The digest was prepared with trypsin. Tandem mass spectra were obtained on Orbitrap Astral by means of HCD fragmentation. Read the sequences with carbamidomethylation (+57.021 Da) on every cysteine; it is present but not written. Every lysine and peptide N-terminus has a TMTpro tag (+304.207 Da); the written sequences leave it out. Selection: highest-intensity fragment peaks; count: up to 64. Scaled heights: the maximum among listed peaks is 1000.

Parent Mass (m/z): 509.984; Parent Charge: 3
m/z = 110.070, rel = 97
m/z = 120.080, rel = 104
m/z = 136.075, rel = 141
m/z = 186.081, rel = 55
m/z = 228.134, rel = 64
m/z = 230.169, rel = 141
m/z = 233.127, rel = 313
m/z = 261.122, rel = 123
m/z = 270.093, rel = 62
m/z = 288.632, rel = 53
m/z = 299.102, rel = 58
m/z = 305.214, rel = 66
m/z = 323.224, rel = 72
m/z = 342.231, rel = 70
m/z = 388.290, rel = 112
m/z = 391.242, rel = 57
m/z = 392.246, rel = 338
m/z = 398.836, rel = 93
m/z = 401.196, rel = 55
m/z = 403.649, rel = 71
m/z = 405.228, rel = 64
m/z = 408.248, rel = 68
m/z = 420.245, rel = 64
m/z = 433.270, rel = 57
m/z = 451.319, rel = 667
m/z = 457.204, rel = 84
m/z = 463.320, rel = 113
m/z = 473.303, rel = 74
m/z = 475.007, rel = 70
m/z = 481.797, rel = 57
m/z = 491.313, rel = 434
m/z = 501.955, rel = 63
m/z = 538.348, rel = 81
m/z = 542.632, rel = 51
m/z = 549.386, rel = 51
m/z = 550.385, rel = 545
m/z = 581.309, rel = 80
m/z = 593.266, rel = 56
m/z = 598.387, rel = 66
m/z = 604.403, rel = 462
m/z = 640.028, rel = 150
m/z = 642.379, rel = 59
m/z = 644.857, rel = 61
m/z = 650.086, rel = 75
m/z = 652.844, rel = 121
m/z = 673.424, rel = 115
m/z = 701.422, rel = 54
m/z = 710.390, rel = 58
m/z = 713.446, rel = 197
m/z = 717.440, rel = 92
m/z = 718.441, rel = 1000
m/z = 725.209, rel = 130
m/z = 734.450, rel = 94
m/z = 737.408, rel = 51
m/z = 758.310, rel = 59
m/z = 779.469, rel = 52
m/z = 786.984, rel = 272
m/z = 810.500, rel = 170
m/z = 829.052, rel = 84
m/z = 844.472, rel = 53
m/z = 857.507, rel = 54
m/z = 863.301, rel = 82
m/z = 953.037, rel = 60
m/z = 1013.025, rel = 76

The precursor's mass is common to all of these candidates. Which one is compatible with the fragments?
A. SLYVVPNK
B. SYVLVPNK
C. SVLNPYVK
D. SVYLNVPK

SVLNPYVK, candidate C. Counting the matched b and y ions gives 2 for A, 2 for B, 8 for C and 3 for D.

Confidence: secure
Interpreted peaks: y1+ +K 451.32; y2+ +V 550.39; y3+ +Y 713.45; y4+ +P 810.50; b1+ +S 392.25; b2+ +V 491.31; b3+ +L 604.40; b4+ +N 718.44; b2-H2O+ 473.30; b4-NH3+ 701.42; a2+ 463.32; internal LN 228.13; internal PY-CO 233.13; internal PY 261.12; immonium Y 136.08; tag ion 305.21